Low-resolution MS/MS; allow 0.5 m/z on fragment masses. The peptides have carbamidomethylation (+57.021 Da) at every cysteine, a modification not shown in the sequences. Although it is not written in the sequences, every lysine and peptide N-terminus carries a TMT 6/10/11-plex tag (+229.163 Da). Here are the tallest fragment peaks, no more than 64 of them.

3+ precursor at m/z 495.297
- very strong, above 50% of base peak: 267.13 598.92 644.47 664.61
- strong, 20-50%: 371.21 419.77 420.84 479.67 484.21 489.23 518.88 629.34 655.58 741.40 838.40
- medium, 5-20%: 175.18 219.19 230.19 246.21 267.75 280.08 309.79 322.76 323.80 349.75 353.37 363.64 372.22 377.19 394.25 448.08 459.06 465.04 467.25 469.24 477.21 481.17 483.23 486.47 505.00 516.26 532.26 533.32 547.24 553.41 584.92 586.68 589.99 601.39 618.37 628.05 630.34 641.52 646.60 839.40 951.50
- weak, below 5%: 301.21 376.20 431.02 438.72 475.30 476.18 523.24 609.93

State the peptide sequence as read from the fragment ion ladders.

The neutral mass calculated from the precursor m/z 495.297 and charge 3+ is 1482.869 Da.

The y ions, taken from the C-terminus, build up from water plus a proton (19.018):
y1 175.18: +156.16 = R
y? 547.24: +372.06 = a mass that would fit W + W
y? 644.47: +97.23 = P
y? 741.40: +96.93 = P
y? 838.40: +97.00 = P
y? 951.50: +113.10 = L/I
Mass difference, last y ion to MH+: 532.38 = maybe F + R, or M(+15.99) + R, after taking off the terminal +229.16; order not shown

b ions read from the N-terminal end; the starting point is a proton (1.007):
b1 377.19: +376.18 = F with the terminal +229.16
b2 533.32: +156.13 = R

From these steps alone: FRLPPP{372.06}R. L = Leu or Ile.

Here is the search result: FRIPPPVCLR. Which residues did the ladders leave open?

Gap 372.06 -> VC(cam)L (372.183)
Total: 1482.870 Da calculated, 1482.869 Da from the precursor.

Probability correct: 99%
Fragment ions: 175.18: y1 | 267.13: b2++ | 322.76: y5++ | 323.80: b3++ | 371.21: y6++ | 377.19: b1 | 419.77: y7++ | 469.24: b6++ | 489.23: precursor-H2O+++ | 516.26: b2-NH3 | 518.88: b7++ | 533.32: b2 | 547.24: y4 | 598.92: b8++ | 618.37: a3 | 629.34: b3-NH3 | 630.34: b3-NH3 13C | 644.47: y5 | 646.60: b3 or b9-H2O++ | 655.58: b9++ | 741.40: y6 | 838.40: y7 | 839.40: y7 13C | 951.50: y8